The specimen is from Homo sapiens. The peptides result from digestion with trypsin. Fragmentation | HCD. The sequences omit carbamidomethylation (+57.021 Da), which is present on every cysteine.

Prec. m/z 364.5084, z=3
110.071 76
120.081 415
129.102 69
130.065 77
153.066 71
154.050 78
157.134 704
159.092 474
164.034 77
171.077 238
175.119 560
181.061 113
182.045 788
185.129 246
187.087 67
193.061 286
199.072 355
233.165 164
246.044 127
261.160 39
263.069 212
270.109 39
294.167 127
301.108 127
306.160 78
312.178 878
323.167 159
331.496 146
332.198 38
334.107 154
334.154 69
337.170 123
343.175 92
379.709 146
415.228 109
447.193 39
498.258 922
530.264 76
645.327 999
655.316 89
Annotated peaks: y4 (645.33), y3 (498.26), y2 (312.18), internal-AI-CO (157.13), y1 (175.12), imm(W) (159.09), imm(F) (120.08), b2-CH4SO (199.07), internal-AI (185.13), b2 (263.07), internal-IF-CO (233.17), y4^2 (323.17), b3 (334.11), y5^2 (379.71), y2-H2O (294.17), y6^2 (415.23), precursor-CH4SO^3 (343.18), internal-FW-CO (306.16), imm(H) (110.07), b5-CH4SO (530.26), internal-FW (334.15), b3-CH4SO (270.11), b4 (447.19), internal-IF (261.16), internal-AIF (332.20)
Hits:
#1 DM[+15.9949]AIFWHR (0.99)
Mods: oxidation on M2
Elemental formula: C50H70N14O12S
Error: +1.4 ppm
Share of listed intensity explained: 74%
From protein: Germinal-center associated nuclear protein (MCM3AP, O60318)
Residues: 497-504
Residues the ladder does not order: D1-M2